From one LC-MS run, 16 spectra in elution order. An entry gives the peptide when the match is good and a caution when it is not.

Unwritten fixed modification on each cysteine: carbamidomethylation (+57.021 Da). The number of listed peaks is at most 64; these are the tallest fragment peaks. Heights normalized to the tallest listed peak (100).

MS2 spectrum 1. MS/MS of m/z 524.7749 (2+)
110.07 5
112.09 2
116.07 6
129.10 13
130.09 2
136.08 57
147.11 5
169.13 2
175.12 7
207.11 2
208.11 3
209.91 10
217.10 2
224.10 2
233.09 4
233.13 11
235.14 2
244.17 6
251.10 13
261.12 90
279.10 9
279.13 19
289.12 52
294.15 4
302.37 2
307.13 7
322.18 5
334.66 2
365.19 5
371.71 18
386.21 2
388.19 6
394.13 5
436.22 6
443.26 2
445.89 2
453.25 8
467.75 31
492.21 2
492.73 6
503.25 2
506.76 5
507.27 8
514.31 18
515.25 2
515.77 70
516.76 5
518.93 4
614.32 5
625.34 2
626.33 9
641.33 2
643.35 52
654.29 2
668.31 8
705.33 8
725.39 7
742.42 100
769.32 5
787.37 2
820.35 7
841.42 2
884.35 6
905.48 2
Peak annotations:
| m/z | ion |
|---|---|
| 147.11 | y1 |
| 244.17 | y2 |
| 514.31 | y4 |
| 643.35 | y5 |
| 322.18 | y5++ |
| 742.42 | y6 |
| 371.71 | y6++ |
| 905.48 | y7 |
| 453.25 | y7++ |
| 307.13 | b2 |
| 129.10 | y1-H2O |
| 130.09 | y1-NH3 |
| 625.34 | y5-H2O |
| 725.39 | y6-NH3 |
| 289.12 | b2-H2O |
| 388.19 | b3-H2O |
| 787.37 | b6-H2O |
| 116.07 | a1 |
| 279.13 | a2 |
| 515.77 | p-H2O++ |
| 112.09 | Imm-R-NH3 |
| 136.08 | Imm-Y |
ID: [+42.0106]-TYVENRPK (99%)

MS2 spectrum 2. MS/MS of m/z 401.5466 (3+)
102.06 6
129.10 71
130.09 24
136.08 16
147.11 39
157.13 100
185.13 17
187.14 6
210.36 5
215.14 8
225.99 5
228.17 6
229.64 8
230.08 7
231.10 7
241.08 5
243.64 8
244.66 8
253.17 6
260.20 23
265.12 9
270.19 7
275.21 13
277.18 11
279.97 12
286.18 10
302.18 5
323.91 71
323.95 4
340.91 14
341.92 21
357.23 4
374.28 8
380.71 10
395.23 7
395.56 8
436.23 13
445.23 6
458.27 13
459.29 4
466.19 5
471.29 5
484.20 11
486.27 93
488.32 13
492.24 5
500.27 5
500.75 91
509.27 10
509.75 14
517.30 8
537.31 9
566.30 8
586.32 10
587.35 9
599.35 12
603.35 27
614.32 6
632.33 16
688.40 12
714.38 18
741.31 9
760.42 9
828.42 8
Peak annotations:
| m/z | ion |
|---|---|
| 147.11 | y1 |
| 260.20 | y2 |
| 517.30 | y4 |
| 632.33 | y5 |
| 760.42 | y6 |
| 380.71 | y6++ |
| 445.23 | y7++ |
| 509.75 | y8++ |
| 566.30 | y9++ |
| 185.13 | b2 |
| 129.10 | y1-H2O |
| 130.09 | y1-NH3 |
| 500.27 | y4-NH3 |
| 614.32 | y5-H2O |
| 436.23 | y7-H2O++ |
| 500.75 | y8-H2O++ |
| 157.13 | a2 |
| 286.18 | a3 |
| 102.06 | Imm-E |
ID: AIEEKDQEIK (99%)

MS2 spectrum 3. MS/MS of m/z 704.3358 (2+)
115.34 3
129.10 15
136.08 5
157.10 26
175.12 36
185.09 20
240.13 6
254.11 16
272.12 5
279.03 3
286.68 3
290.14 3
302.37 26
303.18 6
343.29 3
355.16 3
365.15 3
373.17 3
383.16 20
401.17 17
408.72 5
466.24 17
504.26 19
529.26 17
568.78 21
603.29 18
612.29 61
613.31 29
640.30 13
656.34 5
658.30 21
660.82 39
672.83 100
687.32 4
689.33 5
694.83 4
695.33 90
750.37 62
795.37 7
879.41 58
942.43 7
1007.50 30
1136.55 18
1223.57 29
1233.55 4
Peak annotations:
| m/z | ion |
|---|---|
| 175.12 | y1 |
| 303.18 | y2 |
| 466.24 | y3 |
| 613.31 | y4 |
| 750.37 | y5 |
| 879.41 | y6 |
| 1007.50 | y7 |
| 504.26 | y7++ |
| 1136.55 | y8 |
| 568.78 | y8++ |
| 1223.57 | y9 |
| 612.29 | y9++ |
| 660.82 | y10++ |
| 185.09 | b2 |
| 272.12 | b3 |
| 401.17 | b4 |
| 529.26 | b5 |
| 658.30 | b6 |
| 795.37 | b7 |
| 942.43 | b8 |
| 1233.55 | b10 |
| 603.29 | y9-H2O++ |
| 254.11 | b3-H2O |
| 383.16 | b4-H2O |
| 640.30 | b6-H2O |
| 157.10 | a2 |
| 373.17 | a4 |
| 695.33 | p-H2O++ |
| 136.08 | Imm-Y |
ID: SPSEKEHFYQR (99%)

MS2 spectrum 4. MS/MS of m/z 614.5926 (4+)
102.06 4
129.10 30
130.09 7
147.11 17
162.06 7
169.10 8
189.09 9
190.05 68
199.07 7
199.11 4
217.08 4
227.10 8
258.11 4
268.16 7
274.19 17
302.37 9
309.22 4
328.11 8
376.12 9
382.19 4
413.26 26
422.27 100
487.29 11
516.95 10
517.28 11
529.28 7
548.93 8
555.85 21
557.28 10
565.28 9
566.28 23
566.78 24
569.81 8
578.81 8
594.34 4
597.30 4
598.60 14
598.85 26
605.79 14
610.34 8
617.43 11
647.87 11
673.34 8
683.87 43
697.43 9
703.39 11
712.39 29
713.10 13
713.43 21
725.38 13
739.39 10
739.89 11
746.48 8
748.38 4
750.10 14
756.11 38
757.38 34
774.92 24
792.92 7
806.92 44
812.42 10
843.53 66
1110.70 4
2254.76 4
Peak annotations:
| m/z | ion |
|---|---|
| 147.11 | y1 |
| 617.43 | y5 |
| 309.22 | y5++ |
| 746.48 | y6 |
| 843.53 | y7 |
| 422.27 | y7++ |
| 1110.70 | y10 |
| 555.85 | y10++ |
| 713.10 | y19+++ |
| 756.11 | y20+++ |
| 190.05 | b1 |
| 376.12 | b3 |
| 673.34 | b11++ |
| 757.38 | b13++ |
| 806.92 | b14++ |
| 129.10 | y1-H2O |
| 130.09 | y1-NH3 |
| 413.26 | y7-H2O++ |
| 748.38 | b13-H2O++ |
| 162.06 | a1 |
| 598.60 | p-CH4SO++++ |
| 610.34 | p-NH3++++ |
| 169.10 | internal PA |
| 199.11 | internal PE-CO |
| 227.10 | internal PE |
| 268.16 | internal VPA |
| 697.43 | internal PETLKK |
| 102.06 | Imm-E |
| 598.85 | p-CH4SO++++ isotope |
| 713.43 | y19+++ isotope |
ID: [+42.0106]-M[+15.9949]EGVEEKKKEVPAVPETLKKK (90%)

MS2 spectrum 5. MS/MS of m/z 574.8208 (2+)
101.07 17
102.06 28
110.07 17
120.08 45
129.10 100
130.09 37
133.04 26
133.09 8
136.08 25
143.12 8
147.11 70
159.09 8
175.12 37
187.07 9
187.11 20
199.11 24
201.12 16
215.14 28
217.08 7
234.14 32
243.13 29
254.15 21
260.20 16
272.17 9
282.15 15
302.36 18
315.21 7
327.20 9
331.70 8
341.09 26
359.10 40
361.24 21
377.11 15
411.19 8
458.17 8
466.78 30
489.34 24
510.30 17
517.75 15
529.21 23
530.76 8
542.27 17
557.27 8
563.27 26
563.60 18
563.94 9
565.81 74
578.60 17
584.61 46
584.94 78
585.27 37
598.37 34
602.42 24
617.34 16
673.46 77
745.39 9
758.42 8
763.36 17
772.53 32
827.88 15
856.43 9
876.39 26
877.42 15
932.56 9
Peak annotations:
| m/z | ion |
|---|---|
| 147.11 | y1 |
| 260.20 | y2 |
| 361.24 | y3 |
| 489.34 | y4 |
| 602.42 | y5 |
| 673.46 | y6 |
| 772.53 | y7 |
| 932.56 | y8 |
| 466.78 | y8++ |
| 510.30 | y9++ |
| 217.08 | b2 |
| 377.11 | b3 |
| 129.10 | y1-H2O |
| 130.09 | y1-NH3 |
| 359.10 | b3-H2O |
| 458.17 | b4-H2O |
| 529.21 | b5-H2O |
| 102.06 | a1 |
| 565.81 | p-H2O++ |
| 133.04 | Imm-C(cam) |
ID: ESCVAIKTLK (99%)

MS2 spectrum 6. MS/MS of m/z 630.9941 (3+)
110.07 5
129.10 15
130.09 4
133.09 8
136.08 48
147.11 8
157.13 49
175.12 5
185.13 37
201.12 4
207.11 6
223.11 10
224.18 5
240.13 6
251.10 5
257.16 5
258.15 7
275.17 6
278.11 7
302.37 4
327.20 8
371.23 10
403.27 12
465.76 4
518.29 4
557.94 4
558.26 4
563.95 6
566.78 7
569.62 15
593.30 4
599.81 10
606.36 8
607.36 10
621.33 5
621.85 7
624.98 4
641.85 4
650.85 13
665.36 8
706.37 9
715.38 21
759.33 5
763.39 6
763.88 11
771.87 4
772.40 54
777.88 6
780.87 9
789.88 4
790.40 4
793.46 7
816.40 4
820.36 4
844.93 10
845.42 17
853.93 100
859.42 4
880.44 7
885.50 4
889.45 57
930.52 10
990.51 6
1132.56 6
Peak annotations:
| m/z | ion |
|---|---|
| 147.11 | y1 |
| 275.17 | y2 |
| 403.27 | y3 |
| 518.29 | y4 |
| 665.36 | y5 |
| 793.46 | y6 |
| 930.52 | y7 |
| 465.76 | y7++ |
| 650.85 | y10++ |
| 715.38 | y11++ |
| 772.40 | y12++ |
| 853.93 | y13++ |
| 569.62 | y13+++ |
| 889.45 | y14++ |
| 593.30 | y14+++ |
| 185.13 | b2 |
| 129.10 | y1-H2O |
| 130.09 | y1-NH3 |
| 257.16 | y2-H2O |
| 258.15 | y2-NH3 |
| 641.85 | y10-H2O++ |
| 706.37 | y11-H2O++ |
| 763.39 | y12-H2O++ |
| 763.88 | y12-NH3++ |
| 844.93 | y13-H2O++ |
| 845.42 | y13-NH3++ |
| 880.44 | y14-H2O++ |
| 157.13 | a2 |
| 278.11 | internal YN |
| 110.07 | Imm-H |
| 136.08 | Imm-Y |
ID: LAYNEEQIHKFDKQK (99%)

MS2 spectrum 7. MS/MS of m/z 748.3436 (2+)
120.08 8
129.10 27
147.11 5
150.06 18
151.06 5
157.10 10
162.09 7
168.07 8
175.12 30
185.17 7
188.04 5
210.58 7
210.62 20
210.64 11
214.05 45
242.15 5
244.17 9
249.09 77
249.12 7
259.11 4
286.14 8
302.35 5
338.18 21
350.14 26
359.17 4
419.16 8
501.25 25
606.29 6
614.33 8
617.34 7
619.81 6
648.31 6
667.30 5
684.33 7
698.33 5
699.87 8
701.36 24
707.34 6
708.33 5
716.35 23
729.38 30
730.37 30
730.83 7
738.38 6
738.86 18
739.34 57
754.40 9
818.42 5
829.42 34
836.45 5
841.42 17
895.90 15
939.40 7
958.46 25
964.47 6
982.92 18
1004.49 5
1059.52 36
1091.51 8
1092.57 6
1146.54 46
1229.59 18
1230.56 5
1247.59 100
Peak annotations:
| m/z | ion |
|---|---|
| 175.12 | y1 |
| 338.18 | y2 |
| 501.25 | y3 |
| 614.33 | y4 |
| 701.36 | y5 |
| 829.42 | y6 |
| 958.46 | y7 |
| 1059.52 | y8 |
| 1146.54 | y9 |
| 1247.59 | y10 |
| 249.09 | b2 |
| 350.14 | b3 |
| 684.33 | y5-NH3 |
| 1229.59 | y10-H2O |
| 1230.56 | y10-NH3 |
| 286.14 | b3-CH4SO |
| 419.16 | b4-H2O |
| 716.35 | p-CH4SO++ |
| 739.34 | p-H2O++ |
ID: TM[+15.9949]TSTEQSLYYR (99%)

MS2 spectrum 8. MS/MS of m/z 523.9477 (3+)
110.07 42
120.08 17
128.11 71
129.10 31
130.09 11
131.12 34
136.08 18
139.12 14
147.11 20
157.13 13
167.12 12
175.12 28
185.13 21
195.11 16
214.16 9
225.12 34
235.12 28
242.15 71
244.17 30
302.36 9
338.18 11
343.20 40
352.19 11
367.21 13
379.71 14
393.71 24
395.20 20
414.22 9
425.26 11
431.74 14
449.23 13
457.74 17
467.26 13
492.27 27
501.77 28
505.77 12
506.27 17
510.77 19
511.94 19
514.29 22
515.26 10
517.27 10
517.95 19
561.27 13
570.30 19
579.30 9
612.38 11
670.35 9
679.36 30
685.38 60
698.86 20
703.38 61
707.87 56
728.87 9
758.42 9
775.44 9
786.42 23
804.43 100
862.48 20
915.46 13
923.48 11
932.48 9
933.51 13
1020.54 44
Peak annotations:
| m/z | ion |
|---|---|
| 175.12 | y1 |
| 425.26 | y3 |
| 685.38 | y5 |
| 343.20 | y5++ |
| 786.42 | y6 |
| 393.71 | y6++ |
| 923.48 | y7 |
| 1020.54 | y8 |
| 510.77 | y8++ |
| 579.30 | y9++ |
| 679.36 | y11++ |
| 707.87 | y12++ |
| 501.77 | y8-H2O++ |
| 570.30 | y9-H2O++ |
| 670.35 | y11-H2O++ |
| 698.86 | y12-H2O++ |
| 195.11 | b2-H2O |
| 128.11 | a1 |
| 185.13 | a2 |
| 517.95 | p-H2O+++ |
| 235.12 | internal HP |
| 338.18 | internal SLH |
| 395.20 | internal GSLH |
| 110.07 | Imm-H |
| 136.08 | Imm-Y |
ID: [+42.0106]-LGSLHPHTPYHIR (99%)

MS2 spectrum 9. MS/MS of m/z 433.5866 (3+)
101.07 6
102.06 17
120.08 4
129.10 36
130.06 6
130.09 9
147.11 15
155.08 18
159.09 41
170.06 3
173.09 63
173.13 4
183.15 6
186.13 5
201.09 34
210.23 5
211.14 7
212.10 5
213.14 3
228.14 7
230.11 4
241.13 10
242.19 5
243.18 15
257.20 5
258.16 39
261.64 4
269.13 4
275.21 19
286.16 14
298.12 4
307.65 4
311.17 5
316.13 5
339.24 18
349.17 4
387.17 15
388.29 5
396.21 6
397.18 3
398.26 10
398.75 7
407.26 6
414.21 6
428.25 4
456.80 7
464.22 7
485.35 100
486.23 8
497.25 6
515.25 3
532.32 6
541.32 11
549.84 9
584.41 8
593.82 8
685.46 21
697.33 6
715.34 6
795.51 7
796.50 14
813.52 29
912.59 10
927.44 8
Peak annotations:
| m/z | ion |
|---|---|
| 147.11 | y1 |
| 275.21 | y2 |
| 388.29 | y3 |
| 485.35 | y4 |
| 243.18 | y4++ |
| 584.41 | y5 |
| 685.46 | y6 |
| 813.52 | y7 |
| 407.26 | y7++ |
| 912.59 | y8 |
| 456.80 | y8++ |
| 549.84 | y9++ |
| 201.09 | b2 |
| 387.17 | b3 |
| 486.23 | b4 |
| 715.34 | b6 |
| 129.10 | y1-H2O |
| 130.09 | y1-NH3 |
| 257.20 | y2-H2O |
| 795.51 | y7-H2O |
| 796.50 | y7-NH3 |
| 398.26 | y7-H2O++ |
| 398.75 | y7-NH3++ |
| 541.32 | y9-NH3++ |
| 697.33 | b6-H2O |
| 173.09 | a2 |
| 183.15 | internal PL-CO |
| 211.14 | internal PL |
| 212.10 | internal QT-H2O |
| 228.14 | internal VQ |
| 230.11 | internal QT |
| 242.19 | internal LK |
| 258.16 | internal WV-CO |
| 286.16 | internal WV |
| 298.12 | internal EW-H2O |
| 316.13 | internal EW |
| 339.24 | internal PLK |
| 414.21 | internal WVQ |
| 428.25 | internal VQTV |
| 101.07 | Imm-Q |
| 102.06 | Imm-E |
| 159.09 | Imm-W |
ID: AEWVQTVPLKK (99%)

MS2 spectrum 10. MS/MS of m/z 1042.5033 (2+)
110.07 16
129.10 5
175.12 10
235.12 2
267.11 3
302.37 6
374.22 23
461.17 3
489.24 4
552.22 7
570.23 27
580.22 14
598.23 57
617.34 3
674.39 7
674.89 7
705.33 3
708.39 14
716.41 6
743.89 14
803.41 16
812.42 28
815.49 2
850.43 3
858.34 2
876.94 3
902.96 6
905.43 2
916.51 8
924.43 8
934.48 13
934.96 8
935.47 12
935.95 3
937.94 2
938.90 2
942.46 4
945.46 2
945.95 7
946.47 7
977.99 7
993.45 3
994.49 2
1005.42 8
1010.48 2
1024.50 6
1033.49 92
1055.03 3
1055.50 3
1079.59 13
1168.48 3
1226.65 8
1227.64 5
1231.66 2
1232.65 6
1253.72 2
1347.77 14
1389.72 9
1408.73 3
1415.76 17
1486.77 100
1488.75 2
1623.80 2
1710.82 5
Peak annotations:
| m/z | ion |
|---|---|
| 175.12 | y1 |
| 374.22 | y3 |
| 489.24 | y4 |
| 617.34 | y5 |
| 716.41 | y6 |
| 815.49 | y7 |
| 916.51 | y8 |
| 1079.59 | y9 |
| 1226.65 | y10 |
| 1389.72 | y11 |
| 1486.77 | y12 |
| 743.89 | y12++ |
| 1623.80 | y13 |
| 812.42 | y13++ |
| 876.94 | y14++ |
| 942.46 | y15++ |
| 977.99 | y16++ |
| 461.17 | b4 |
| 598.23 | b5 |
| 858.34 | b7 |
| 1005.42 | b8 |
| 1168.48 | b9 |
| 1710.82 | b14 |
| 803.41 | y13-H2O++ |
| 580.22 | b5-H2O |
| 570.23 | a5 |
| 1033.49 | p-H2O++ |
| 235.12 | internal HP |
| 267.11 | internal EH |
| 110.07 | Imm-H |
ID: EAMEHPYFYTVVKDQAR (99%)

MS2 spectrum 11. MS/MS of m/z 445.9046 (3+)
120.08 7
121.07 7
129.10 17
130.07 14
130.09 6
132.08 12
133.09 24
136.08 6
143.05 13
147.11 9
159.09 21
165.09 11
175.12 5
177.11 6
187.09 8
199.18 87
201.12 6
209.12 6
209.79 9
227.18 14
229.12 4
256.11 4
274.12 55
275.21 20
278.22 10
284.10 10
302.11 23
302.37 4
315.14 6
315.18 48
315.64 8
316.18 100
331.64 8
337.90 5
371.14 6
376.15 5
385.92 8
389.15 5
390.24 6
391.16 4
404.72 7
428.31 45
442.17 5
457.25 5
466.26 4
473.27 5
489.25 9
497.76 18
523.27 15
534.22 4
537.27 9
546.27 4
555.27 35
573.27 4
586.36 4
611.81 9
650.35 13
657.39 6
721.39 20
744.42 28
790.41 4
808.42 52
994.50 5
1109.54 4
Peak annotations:
| m/z | ion |
|---|---|
| 147.11 | y1 |
| 275.21 | y2 |
| 390.24 | y3 |
| 537.27 | y4 |
| 650.35 | y5 |
| 721.39 | y6 |
| 808.42 | y7 |
| 404.72 | y7++ |
| 994.50 | y8 |
| 497.76 | y8++ |
| 1109.54 | y9 |
| 555.27 | y9++ |
| 611.81 | y10++ |
| 227.18 | b2 |
| 129.10 | y1-H2O |
| 130.09 | y1-NH3 |
| 473.27 | y4-CH4SO |
| 586.36 | y5-CH4SO |
| 657.39 | y6-CH4SO |
| 744.42 | y7-CH4SO |
| 790.41 | y7-H2O |
| 489.25 | y8-NH3++ |
| 523.27 | y9-CH4SO++ |
| 546.27 | y9-H2O++ |
| 199.18 | a2 |
| 371.14 | internal DWS-H2O |
| 376.15 | internal LM[+15.9949]D |
| 389.15 | internal DWS |
| 391.16 | internal M[+15.9949]DK |
| 159.09 | Imm-W |
ID: LIDWSALM[+15.9949]DKK (99%)

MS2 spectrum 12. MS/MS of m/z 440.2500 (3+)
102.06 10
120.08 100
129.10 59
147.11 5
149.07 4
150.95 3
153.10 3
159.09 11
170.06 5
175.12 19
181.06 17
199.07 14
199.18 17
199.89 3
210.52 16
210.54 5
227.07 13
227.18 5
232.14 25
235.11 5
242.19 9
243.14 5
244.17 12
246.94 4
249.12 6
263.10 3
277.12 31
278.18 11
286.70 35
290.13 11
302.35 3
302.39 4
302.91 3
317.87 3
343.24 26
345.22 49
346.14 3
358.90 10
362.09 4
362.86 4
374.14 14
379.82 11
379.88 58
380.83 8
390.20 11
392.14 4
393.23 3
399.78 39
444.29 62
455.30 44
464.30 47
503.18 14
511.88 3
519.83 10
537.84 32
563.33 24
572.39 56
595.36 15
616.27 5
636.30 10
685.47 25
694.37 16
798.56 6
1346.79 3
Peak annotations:
| m/z | ion |
|---|---|
| 175.12 | y1 |
| 232.14 | y2 |
| 345.22 | y3 |
| 444.29 | y4 |
| 572.39 | y5 |
| 286.70 | y5++ |
| 685.47 | y6 |
| 343.24 | y6++ |
| 798.56 | y7 |
| 399.78 | y7++ |
| 464.30 | y8++ |
| 537.84 | y9++ |
| 358.90 | y9+++ |
| 595.36 | y10++ |
| 392.14 | b3 |
| 278.18 | y5-NH3++ |
| 455.30 | y8-H2O++ |
| 227.07 | b2-H2O |
| 374.14 | b3-H2O |
| 503.18 | b4-H2O |
| 616.27 | b5-H2O |
| 102.06 | a1 |
| 199.18 | internal II-CO |
| 227.18 | internal II |
| 235.11 | internal DF-CO |
| 242.19 | internal IK |
| 243.14 | internal EI |
| 249.12 | internal FE-CO |
| 263.10 | internal DF |
| 277.12 | internal FE |
| 390.20 | internal FEI |
| 120.08 | Imm-F |
ID: EDFEIIKVIGR (50%) or EDFEILKVIGR (50%)

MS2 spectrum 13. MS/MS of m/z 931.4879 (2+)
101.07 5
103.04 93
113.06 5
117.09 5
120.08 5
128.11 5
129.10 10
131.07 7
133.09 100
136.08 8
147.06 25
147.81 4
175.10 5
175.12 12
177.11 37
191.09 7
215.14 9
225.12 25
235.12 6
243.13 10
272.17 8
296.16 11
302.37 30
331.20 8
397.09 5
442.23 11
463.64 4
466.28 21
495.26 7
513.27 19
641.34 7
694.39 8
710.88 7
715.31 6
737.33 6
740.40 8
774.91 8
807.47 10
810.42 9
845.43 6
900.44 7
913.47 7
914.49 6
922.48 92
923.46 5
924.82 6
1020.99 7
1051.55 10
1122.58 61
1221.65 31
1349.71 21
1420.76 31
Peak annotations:
| m/z | ion |
|---|---|
| 175.12 | y1 |
| 466.28 | y3 |
| 694.39 | y5 |
| 807.47 | y6 |
| 1051.55 | y8 |
| 1122.58 | y9 |
| 1221.65 | y10 |
| 1349.71 | y11 |
| 1420.76 | y12 |
| 710.88 | y12++ |
| 774.91 | y13++ |
| 810.42 | y14++ |
| 243.13 | b2 |
| 442.23 | b4 |
| 513.27 | b5 |
| 641.34 | b6 |
| 740.40 | b7 |
| 845.43 | y15-NH3++ |
| 225.12 | b2-H2O |
| 296.16 | b3-H2O |
| 495.26 | b5-H2O |
| 128.11 | a1 |
| 215.14 | a2 |
| 922.48 | p-H2O++ |
| 101.07 | Imm-Q |
| 136.08 | Imm-Y |
ID: [+42.0106]-LSAQAQVAEDILDKYR (99%)

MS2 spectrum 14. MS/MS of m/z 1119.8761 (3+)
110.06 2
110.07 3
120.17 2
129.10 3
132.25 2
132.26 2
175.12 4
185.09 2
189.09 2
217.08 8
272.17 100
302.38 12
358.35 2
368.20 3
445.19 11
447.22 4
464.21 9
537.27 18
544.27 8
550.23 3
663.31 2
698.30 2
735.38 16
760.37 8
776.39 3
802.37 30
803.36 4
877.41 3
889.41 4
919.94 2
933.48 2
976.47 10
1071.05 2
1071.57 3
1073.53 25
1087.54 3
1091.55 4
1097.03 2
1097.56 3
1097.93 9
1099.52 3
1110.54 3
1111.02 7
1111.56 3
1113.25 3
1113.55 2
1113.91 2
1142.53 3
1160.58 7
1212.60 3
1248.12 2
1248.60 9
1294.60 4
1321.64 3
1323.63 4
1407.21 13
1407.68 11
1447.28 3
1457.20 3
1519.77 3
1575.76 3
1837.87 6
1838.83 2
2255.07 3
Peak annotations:
| m/z | ion |
|---|---|
| 175.12 | y1 |
| 272.17 | y2 |
| 735.38 | y7 |
| 368.20 | y7++ |
| 976.47 | y10 |
| 1073.53 | y11 |
| 537.27 | y11++ |
| 1160.58 | y12 |
| 1323.63 | y13 |
| 1519.77 | y15 |
| 760.37 | y15++ |
| 1212.60 | y22++ |
| 1248.12 | y23++ |
| 1321.64 | y24++ |
| 1407.68 | y26++ |
| 1457.20 | y27++ |
| 217.08 | b2 |
| 445.19 | b4 |
| 544.27 | b5 |
| 1838.83 | b16 |
| 919.94 | b16++ |
| 1099.52 | b19++ |
| 698.30 | b7-H2O |
| 189.09 | a2 |
| 185.09 | internal SP |
| 447.22 | internal PVYS |
| 464.21 | internal PPPGD |
ID: SELDVGN[+0.9840]FAEEFTRLEPVYSPPGSPPPGDPR (65%) or SELDVGNFAEEFTRLEPVYSPPGSPPPGDPR selected as M+1 (20%)

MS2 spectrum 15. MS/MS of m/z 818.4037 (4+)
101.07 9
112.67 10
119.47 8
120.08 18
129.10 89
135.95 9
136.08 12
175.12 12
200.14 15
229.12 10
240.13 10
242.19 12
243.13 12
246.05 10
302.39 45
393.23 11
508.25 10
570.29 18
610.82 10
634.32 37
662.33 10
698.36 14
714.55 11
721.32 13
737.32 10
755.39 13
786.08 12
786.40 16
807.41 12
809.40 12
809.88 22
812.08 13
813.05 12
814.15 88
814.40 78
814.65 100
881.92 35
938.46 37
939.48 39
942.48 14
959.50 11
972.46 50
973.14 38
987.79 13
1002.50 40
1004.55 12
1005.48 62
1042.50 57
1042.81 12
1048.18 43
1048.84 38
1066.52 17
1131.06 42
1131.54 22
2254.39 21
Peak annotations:
| m/z | ion |
|---|---|
| 175.12 | y1 |
| 393.23 | y3 |
| 508.25 | y4 |
| 881.92 | y15++ |
| 938.46 | y16++ |
| 1002.50 | y17++ |
| 1066.52 | y18++ |
| 1131.06 | y19++ |
| 972.46 | y25+++ |
| 1005.48 | y26+++ |
| 1048.18 | y27+++ |
| 570.29 | b10++ |
| 634.32 | b11++ |
| 698.36 | b12++ |
| 1131.54 | y9-H2O |
| 240.13 | b2-NH3 |
| 814.15 | p-NH3++++ |
| 229.12 | internal LD |
| 243.13 | internal LE |
| 101.07 | Imm-Q |
| 120.08 | Imm-F |
| 814.40 | p-NH3++++ isotope |
| 814.65 | p-NH3++++ 2nd isotope |
ID: KQVTESSHLEQQLEEANAVRQELDDAFR (90%)

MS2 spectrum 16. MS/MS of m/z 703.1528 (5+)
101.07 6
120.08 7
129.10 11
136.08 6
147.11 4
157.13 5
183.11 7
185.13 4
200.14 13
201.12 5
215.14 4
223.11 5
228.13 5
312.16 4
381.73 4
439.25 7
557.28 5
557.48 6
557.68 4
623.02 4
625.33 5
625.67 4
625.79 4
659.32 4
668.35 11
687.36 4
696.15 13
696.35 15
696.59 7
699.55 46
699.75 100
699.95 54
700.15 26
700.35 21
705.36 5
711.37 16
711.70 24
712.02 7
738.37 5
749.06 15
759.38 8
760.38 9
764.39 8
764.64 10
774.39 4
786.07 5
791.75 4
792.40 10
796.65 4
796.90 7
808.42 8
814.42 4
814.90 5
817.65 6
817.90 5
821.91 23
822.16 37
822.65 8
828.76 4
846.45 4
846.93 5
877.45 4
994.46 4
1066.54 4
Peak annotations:
| m/z | ion |
|---|---|
| 147.11 | y1 |
| 381.73 | y6++ |
| 439.25 | y7++ |
| 625.33 | y16+++ |
| 668.35 | y17+++ |
| 1066.54 | y18++ |
| 711.37 | y18+++ |
| 749.06 | y19+++ |
| 791.75 | y20+++ |
| 877.45 | y22+++ |
| 228.13 | b2 |
| 129.10 | y1-H2O |
| 312.16 | b3-NH3 |
| 994.46 | b9-NH3 |
| 625.79 | b11-NH3++ |
| 101.07 | a1 |
| 200.14 | a2 |
| 699.55 | p-H2O^5 |
| 699.75 | p-NH3^5 |
| 120.08 | Imm-F |
| 699.95 | p-NH3^5 isotope |
| 700.15 | p-NH3^5 2nd isotope |
| 700.35 | p-NH3^5 3rd isotope |
| 711.70 | y18+++ isotope |
ID: QVTESSHLEQQLEEANAVRQELDDAFRQIK (90%)

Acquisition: The sample analysed here came from Homo sapiens. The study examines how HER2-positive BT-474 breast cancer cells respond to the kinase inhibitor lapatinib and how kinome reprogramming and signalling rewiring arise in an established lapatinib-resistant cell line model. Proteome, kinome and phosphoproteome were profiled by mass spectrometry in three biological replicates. Experimental condition: material: cultured breast cancer cells. Cleaved with trypsin. Spectra were acquired by HCD fragmentation.